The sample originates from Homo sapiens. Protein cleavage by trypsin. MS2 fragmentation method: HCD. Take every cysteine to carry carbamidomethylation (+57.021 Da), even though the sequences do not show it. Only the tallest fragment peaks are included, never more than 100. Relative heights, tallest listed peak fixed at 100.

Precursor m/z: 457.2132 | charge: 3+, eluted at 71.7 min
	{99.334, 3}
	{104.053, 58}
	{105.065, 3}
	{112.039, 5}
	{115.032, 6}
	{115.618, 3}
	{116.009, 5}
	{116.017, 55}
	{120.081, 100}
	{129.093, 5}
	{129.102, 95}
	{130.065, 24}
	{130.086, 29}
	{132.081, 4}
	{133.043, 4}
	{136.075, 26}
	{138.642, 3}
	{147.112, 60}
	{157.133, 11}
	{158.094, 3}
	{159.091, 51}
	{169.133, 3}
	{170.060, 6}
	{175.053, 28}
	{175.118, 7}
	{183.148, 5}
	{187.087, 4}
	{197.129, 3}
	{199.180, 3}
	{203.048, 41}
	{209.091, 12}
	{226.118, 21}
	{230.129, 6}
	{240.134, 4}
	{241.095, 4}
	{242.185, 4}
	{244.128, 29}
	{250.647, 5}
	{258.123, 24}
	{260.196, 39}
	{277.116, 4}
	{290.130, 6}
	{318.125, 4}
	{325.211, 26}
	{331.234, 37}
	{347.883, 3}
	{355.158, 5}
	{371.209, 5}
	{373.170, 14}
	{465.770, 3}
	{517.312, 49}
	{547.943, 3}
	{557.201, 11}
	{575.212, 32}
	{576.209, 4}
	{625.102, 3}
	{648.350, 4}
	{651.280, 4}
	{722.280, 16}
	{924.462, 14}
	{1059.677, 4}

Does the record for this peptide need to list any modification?
Yes. Mods: acetylation on the N-terminus.

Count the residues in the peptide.
It has 10 residues.

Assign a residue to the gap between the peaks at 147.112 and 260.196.
Spacing 113.084 -> leucine or isoleucine (L/I), residue mass 113.084.

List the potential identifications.
- (ac)-CDKEFMWALK: secure

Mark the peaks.
y1: 147.112
y2: 260.196
y3: 331.234
y4: 517.312
y5: 648.350
y7: 924.462
b1: 203.048
b4: 575.212
b5: 722.280
y1-18: 129.102
y1-17: 130.086
y2-18: 242.185
y4-17^2: 250.647
b4-18: 557.201
a1: 175.053
internal WA-28: 230.129
internal DK: 244.128
internal WA: 258.123
internal EF: 277.116
internal MW-28: 290.130
internal MW: 318.125
internal DKE-18: 355.158
internal WAL: 371.209
internal DKE: 373.170
imm M: 104.053
imm F: 120.081
imm C(cam): 133.043
imm W: 159.091